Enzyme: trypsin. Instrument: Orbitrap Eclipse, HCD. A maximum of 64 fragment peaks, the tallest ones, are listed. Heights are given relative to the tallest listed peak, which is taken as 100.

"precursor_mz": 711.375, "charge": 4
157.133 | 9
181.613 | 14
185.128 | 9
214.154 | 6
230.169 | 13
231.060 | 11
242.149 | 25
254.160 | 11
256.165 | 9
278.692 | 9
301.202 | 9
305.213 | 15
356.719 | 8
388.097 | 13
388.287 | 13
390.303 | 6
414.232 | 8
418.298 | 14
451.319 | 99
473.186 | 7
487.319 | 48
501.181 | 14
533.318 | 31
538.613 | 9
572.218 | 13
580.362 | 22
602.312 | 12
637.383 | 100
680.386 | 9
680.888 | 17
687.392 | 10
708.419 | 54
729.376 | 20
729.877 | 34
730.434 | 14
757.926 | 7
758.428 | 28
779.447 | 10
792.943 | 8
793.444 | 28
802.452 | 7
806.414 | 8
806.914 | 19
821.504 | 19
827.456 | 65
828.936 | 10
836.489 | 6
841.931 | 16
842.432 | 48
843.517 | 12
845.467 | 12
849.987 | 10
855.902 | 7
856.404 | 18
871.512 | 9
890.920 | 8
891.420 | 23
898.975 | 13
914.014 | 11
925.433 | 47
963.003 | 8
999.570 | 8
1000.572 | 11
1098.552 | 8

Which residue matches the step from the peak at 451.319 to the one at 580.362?
Delta = 129.043; match: glutamate (E) (residue mass 129.043).

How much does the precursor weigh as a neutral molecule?
(m/z − 1.00728) × 4 = 2841.471 Da.

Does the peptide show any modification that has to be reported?
Yes - a TMTpro tag on the N-terminus, phosphorylation on S2, phosphorylation on S10 and a TMTpro tag on K20.

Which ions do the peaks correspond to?
  451.319 y1
  580.362 y2
  637.383 y3
  708.419 y4
  821.504 y5
  418.298 b1
  925.433 b5
  890.920 b13^2
  487.319 b2-98
  827.456 b5-98
  729.376 b10-98^2
  806.414 b12-98^2
  841.931 b13-98^2
  390.303 a1
  157.133 AL-28 internal
  185.128 AL internal
  214.154 LQ-28 internal
  242.149 LQ internal
  254.160 PR internal
  305.213 tag ion
  729.877 b10-98^2 M+1

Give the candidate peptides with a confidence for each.
[TMTpro]-LS[Phospho]PQDPRPLS[Phospho]PGALQLAGEK[TMTpro]
ID confidence: almost certain, 99%
Other candidates: nothing close

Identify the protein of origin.
Histone-lysine N-methyltransferase, H3 lysine-79 specific (DOT1L, Q8TEK3), residues 825 to 844.